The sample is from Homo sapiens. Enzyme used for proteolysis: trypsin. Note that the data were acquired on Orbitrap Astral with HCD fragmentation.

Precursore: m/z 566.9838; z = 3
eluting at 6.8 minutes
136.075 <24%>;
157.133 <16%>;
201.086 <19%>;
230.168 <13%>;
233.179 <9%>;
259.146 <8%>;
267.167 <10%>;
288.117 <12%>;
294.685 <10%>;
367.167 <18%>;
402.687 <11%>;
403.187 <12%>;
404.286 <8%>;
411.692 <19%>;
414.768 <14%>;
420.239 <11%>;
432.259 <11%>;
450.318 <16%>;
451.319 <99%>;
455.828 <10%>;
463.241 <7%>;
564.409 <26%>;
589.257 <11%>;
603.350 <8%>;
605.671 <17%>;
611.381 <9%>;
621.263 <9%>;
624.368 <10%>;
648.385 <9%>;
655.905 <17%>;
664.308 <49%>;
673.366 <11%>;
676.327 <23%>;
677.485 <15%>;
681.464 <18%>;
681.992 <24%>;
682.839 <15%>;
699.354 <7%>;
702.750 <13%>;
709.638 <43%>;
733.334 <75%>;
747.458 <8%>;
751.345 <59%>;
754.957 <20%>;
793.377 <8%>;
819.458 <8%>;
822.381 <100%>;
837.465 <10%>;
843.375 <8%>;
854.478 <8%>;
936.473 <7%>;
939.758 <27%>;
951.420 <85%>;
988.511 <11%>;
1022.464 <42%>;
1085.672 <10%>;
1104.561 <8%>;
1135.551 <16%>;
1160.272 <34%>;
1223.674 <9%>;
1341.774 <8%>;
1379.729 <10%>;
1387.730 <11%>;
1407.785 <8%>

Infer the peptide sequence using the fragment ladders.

With a charge of 3+, the precursor at m/z 566.9838 amounts to 1697.930 Da as a neutral molecule.

y series, C-terminal residue first, counted from water plus a proton (19.018):
y1 451.319: +432.301 = K(+304.21)
y2 564.409: +113.090 = L/I
y3 677.485: +113.076 = L/I
From the final y ion to the whole peptide (MH+): 1021.45 = a gap of unknown composition

b series, read from the N-terminus, beginning at a proton (1.007):
b1 420.239: +419.232 = D with the terminal +304.21
b3 664.308: +244.069 = possibly D + E, or M(+15.99) + P (order not shown)
b4 751.345: +87.037 = S
b5 822.381: +71.036 = A
b6 951.420: +129.039 = E
b7 1022.464: +71.044 = A
b8 1135.551: +113.087 = L/I
Last b ion to whole peptide (MH+, less water): 545.38 = possibly K(+304.21) + L/I (order not shown)

These singly charged ions give only part of the sequence: [+304.2071]-D<gap 244.069>SAEALLK[+304.2071]. Leu and Ile weigh the same, so both are written L.

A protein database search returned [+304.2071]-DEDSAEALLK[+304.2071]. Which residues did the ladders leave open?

ED weighs 244.070, for the gap of 244.069.
The peptide's calculated mass is 1697.933 Da.

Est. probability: 99%
Fragment annotation:
  201.086 internal AE
  288.117 internal SAE
  420.239 b1+
  451.319 y1+
  564.409 y2+
  664.308 b3+
  677.485 y3+
  733.334 b4-H2O+
  751.345 b4+
  822.381 b5+
  951.420 b6+
  1022.464 b7+
  1135.551 b8+